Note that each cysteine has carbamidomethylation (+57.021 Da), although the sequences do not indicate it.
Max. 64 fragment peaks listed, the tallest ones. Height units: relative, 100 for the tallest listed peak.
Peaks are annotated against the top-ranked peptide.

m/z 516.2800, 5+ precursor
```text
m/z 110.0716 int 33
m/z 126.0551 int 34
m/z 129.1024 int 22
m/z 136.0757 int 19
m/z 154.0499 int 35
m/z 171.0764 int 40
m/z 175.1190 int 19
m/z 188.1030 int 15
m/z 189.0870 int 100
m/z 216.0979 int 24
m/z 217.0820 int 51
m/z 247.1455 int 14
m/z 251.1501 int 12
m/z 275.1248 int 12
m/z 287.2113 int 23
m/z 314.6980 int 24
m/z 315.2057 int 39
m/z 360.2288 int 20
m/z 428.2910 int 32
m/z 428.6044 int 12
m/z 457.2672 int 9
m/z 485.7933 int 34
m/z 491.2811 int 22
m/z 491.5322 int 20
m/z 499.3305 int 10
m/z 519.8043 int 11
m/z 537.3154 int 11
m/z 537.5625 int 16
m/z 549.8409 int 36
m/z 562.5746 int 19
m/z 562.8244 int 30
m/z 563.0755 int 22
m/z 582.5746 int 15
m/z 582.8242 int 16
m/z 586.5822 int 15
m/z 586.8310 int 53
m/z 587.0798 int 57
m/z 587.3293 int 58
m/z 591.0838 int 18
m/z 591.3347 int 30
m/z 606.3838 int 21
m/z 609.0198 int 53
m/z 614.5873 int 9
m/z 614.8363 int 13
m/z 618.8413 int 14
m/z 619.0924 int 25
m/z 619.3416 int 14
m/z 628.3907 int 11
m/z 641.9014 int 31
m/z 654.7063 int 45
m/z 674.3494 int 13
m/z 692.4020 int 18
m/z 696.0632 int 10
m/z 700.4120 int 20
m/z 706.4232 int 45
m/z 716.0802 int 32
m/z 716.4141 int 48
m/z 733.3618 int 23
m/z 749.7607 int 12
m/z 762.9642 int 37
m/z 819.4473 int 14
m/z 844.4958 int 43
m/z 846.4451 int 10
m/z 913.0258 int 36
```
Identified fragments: imm H = 110.0716, imm Y = 136.0757, y(1)+ = 175.1190, int NT-CO = 188.1030, a(2)+ = 189.0870, int NT = 216.0979, b(2)+ = 217.0820, int IH = 251.1501, int HH = 275.1248, y(5)++ = 314.6980, y(8)++ = 485.7933, y(9)++ = 549.8409, y(10)++ = 606.3838, y(15)+++ = 609.0198, y(5)+ = 628.3907, y(11)++ = 641.9014, y(16)+++ = 654.7063, y(17)+++ = 692.4020, y(12)++ = 706.4232, y(18)+++ = 716.0802, y(18)+++ isotope = 716.4141, y(19)+++ = 749.7607, y(13)++ = 762.9642, y(14)++ = 844.4958, y(15)++ = 913.0258
Candidates:
* SENTAIHHYLEALKVKDRSPLR (confidence 90%)
Modifications: none; Mass error: -7.2 ppm; Bond coverage: 15 of 21; Protein match: Interferon-induced protein with tetratricopeptide repeats 5 (IFIT5, Q13325); Taxon: Homo sapiens; Neutral mass: 2576.364 Da; Order taken from the database: S1-E2, V15-D17, R18-L21

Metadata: The sample derives from Homo sapiens. Proteins were cut into peptides with trypsin. Fragmentation used: HCD.